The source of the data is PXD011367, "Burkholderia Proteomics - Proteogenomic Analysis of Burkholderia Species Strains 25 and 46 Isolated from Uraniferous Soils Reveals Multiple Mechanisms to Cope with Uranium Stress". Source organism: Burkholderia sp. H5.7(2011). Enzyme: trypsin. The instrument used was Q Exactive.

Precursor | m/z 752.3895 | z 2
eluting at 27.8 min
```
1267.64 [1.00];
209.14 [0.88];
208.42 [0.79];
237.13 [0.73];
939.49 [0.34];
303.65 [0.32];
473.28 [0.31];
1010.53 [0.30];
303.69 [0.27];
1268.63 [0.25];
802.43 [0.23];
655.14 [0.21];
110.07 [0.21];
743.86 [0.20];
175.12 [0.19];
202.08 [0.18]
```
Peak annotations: immonium H = 110.07, y1 = 175.12, a2 = 209.14, b2 = 237.13, y4 = 473.28, precursor-NH3²⁺ = 743.86, y7 = 802.43, y8 = 939.49, y9 = 1010.53, y11 = 1267.64
Interpretation: HVEQAHLTDQVAR
Certainty: firm, 99%
Molecular formula: C63H102N22O21
Precursor mass error: +3.6 ppm
Matched intensity: 68%
Backbone bonds with an ion: 6 of 12
Observed mass: 1502.764 Da
Order not fixed by the main ion series: H1-V2, E3-Q4, L7-D9, Q10-A12